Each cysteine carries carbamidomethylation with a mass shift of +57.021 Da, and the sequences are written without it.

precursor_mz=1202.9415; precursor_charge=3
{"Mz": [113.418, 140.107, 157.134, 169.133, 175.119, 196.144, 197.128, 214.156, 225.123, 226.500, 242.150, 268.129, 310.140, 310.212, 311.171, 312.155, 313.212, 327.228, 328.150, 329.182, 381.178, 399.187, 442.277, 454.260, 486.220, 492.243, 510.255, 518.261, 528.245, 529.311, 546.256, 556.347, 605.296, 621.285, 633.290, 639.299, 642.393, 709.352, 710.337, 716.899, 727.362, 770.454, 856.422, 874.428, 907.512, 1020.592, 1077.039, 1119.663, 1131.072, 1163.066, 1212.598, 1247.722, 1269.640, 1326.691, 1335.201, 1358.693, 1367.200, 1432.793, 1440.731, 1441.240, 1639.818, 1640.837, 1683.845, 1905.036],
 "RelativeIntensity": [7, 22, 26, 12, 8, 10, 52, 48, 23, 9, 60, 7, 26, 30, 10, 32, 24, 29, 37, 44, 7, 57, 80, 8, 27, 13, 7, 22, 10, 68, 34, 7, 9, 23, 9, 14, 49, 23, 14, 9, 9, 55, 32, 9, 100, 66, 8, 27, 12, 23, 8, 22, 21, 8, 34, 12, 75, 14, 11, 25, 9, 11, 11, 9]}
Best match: QLSPTEAFPVLVGDM[Oxidation]DNSGSLNAQVIHQLSPGLR - 0.99
Modified residues: oxidation on M15 | Formula: C156H252N44O52S | Monoisotopic mass: 3605.8148 Da | Precursor mass error: -3.4 ppm | Intensity explained: 80% | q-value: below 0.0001 | Source protein: Mitochondrial import receptor subunit TOM40 homolog (Tomm40, Q9QYA2) | Location: 140-173 | Organism: Mus musculus | Order taken from the database: Q1-L2, P4-A7, P9-L11, G13-D14, M15-L21, N22-A23, P31-L33
Identified fragments: 169.133 is internal PV-CO; 175.119 is y1; 197.128 is internal PV; 214.156 is a2; 225.123 is b2-NH3; 242.150 is b2; 310.140 is internal PTE-H2O; 310.212 is internal PVL; 311.171 is b3-H2O; 312.155 is b3-NH3; 328.150 is internal PTE; 329.182 is b3; 399.187 is internal PTEA; 442.277 is y4; 454.260 is y8++; 510.255 is b5-NH3; 529.311 is y5; 546.256 is internal PTEAF; 639.299 is b6-NH3; 642.393 is y6; 709.352 is b7-H2O; 710.337 is b7-NH3; 716.899 is y13++; 727.362 is b7; 770.454 is y7; 856.422 is b8-H2O; 874.428 is b8; 907.512 is y8; 1020.592 is y9; 1077.039 is y20++; 1119.663 is y10; 1131.072 is y22-CH4SO++; 1163.066 is y22++; 1212.598 is y23++; 1247.722 is y11; 1335.201 is y26-CH4SO++; 1358.693 is y26-NH3++; 1367.200 is y26++; 1432.793 is y13; 1440.731 is y27++; 1441.240 is y27++ M+1; 1639.818 is y31++

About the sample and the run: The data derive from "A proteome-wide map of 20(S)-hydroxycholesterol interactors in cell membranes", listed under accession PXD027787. Material from Mus musculus was analysed. Sample details: strain: NIH3T3; material: cell lysate; extract: biotinylated 20(S)-hydroxycholesterol probe pulldown. Digestion was done with trypsin. The fragments were produced by HCD.